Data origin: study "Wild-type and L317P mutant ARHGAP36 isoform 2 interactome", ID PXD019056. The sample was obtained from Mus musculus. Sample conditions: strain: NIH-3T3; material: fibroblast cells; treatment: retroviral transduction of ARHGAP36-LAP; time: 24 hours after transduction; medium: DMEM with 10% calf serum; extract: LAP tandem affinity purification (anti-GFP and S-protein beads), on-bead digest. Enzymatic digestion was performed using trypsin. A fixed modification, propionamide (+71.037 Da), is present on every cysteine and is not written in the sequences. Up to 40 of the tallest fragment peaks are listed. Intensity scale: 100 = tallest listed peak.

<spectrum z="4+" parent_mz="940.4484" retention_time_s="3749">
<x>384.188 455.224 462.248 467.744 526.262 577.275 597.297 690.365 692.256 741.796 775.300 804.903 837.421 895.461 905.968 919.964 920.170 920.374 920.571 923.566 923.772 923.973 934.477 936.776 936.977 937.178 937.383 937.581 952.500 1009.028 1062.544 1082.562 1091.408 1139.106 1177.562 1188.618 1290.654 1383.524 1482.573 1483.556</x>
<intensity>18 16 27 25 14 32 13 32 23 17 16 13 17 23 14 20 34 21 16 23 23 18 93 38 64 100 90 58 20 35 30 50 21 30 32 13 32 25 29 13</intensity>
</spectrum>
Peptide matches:
* SKDEEADSDNYEVLFNLEELKLDQPFIDCIR | 0.99
Formula: C164H252N40O59S; Monoisotopic mass: 3757.7669 Da; Precursor error: -0.6 ppm; Intensity explained: 51%; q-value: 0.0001; Protein match: Prolyl endopeptidase-like (Prepl, Q8C167); Protein positions: 130-160; Species: Mus musculus; Precursor neutral mass: 3757.764 Da
Peak annotations: [(934.477, "y7+"), (1082.562, "y17++"), (1009.028, "y16++"), (1177.562, "y9+"), (690.365, "y5+"), (577.275, "y4+"), (1290.654, "y10+"), (1062.544, "y8+"), (1139.106, "y18++"), (1482.573, "b13+"), (462.248, "y3+"), (467.744, "y7++"), (1383.524, "b12+"), (692.256, "b12++"), (895.461, "y14++"), (920.374, "b16-NH3++"), (1091.408, "b10+"), (837.421, "y6+"), (741.796, "b13++"), (775.300, "b7+"), (1188.618, "y19++")]